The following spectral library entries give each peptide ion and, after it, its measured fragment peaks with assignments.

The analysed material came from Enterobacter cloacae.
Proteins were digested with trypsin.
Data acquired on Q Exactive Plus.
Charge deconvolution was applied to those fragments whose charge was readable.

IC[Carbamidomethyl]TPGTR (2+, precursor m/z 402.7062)
<pre>
{56.0503, 15}
{69.0707, 41}
{70.0661, 41} (imm P)
{70.6027, 11}
{72.0816, 23}
{74.0609, 76} (imm T)
{84.0451, 61}
{84.0816, 20}
{86.0972, 999} (imm L/I)
{110.0718, 36}
{112.0874, 12} (imm R-17)
{116.0710, 14}
{127.0871, 19} (PG-28 internal)
{129.1027, 23}
{131.1182, 244}
{133.0433, 29} (imm C(cam))
{138.0551, 51}
{147.1134, 14}
{155.0818, 18} (PG internal)
{157.1341, 40}
{158.0928, 12} (y1-17)
{171.0766, 36}
{175.1192, 116} (y1)
{183.1133, 45}
{202.0538, 19}
{215.6244, 102} (y4^2)
{234.0921, 18} (C[Carbamidomethyl]T-28 internal)
{246.1280, 63} (a2)
{257.0962, 81}
{262.0869, 22} (C[Carbamidomethyl]T internal)
{266.1481, 11} (y5^2)
{274.1227, 126} (b2)
{276.1687, 11} (y2)
{284.1606, 95}
{288.2033, 15}
{291.6544, 40}
{322.6886, 13}
{333.1874, 33} (y3)
{337.1603, 15} (y6-18^2)
{338.1854, 19}
{346.1664, 12} (y6^2)
{375.1707, 13} (b3)
{385.2597, 20}
{413.2154, 50} (y4-17)
{430.2418, 527} (y4)
{456.2937, 25}
{469.2513, 14}
{470.2424, 14}
{487.2632, 134}
{513.2786, 174} (y5-18)
{514.2661, 11} (y5-17)
{531.2901, 531} (y5)
{558.2254, 13}
{582.3055, 34}
{585.3361, 65}
{647.3019, 13}
{673.3089, 10} (y6-18)
{691.3204, 417} (y6)
{739.4104, 37}
</pre>
Confidence: secure, 99%

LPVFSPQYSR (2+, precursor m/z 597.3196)
<pre>
{84.0452, 42} (imm Q-17)
{84.0816, 54}
{86.0972, 380} (imm L/I)
{87.0560, 21}
{101.0716, 34} (imm Q)
{102.0557, 44}
{110.0719, 68}
{115.0869, 15}
{120.0812, 131} (imm F)
{127.0872, 40}
{129.1027, 74}
{130.0865, 23}
{136.0760, 150} (imm Y)
{141.0659, 12}
{143.1181, 20}
{147.1134, 41}
{155.0816, 20}
{157.1335, 14}
{159.0918, 23}
{169.1339, 397} (PV-28 internal)
{171.1128, 20}
{173.1285, 12}
{175.1195, 88} (y1)
{183.1497, 164} (a2)
{187.1449, 28}
{197.1289, 292} (PV internal)
{199.1813, 14}
{201.1239, 166}
{207.1133, 13} (FS-28 internal)
{209.1285, 15}
{211.1445, 265} (b2)
{213.0877, 19}
{215.1396, 20}
{219.1499, 26} (VF-28 internal)
{223.1082, 18}
{226.1193, 23} (PQ internal)
{229.1184, 14}
{235.1077, 14} (FS internal)
{247.1443, 12} (VF internal)
{262.1512, 16} (y2)
{284.1619, 12}
{287.0078, 22}
{288.2034, 17}
{301.0602, 19}
{310.2131, 72} (b3)
{344.1974, 66} (PVF internal)
{356.0687, 13}
{357.0659, 125}
{413.2180, 23}
{425.2152, 20} (y3)
{429.2864, 28}
{431.2294, 28} (PVFS internal)
{622.7638, 14}
{633.2991, 27} (y5-17)
{650.3271, 394} (y5)
{659.3160, 13}
{737.3589, 400} (y6)
{815.3884, 13}
{866.4140, 30} (y7-18)
{884.4274, 999} (y7)
{965.4763, 13}
{983.4961, 500} (y8)
{1062.5358, 26} (y9-18)
{1080.5500, 356} (y9)
</pre>
Confidence: secure, 99%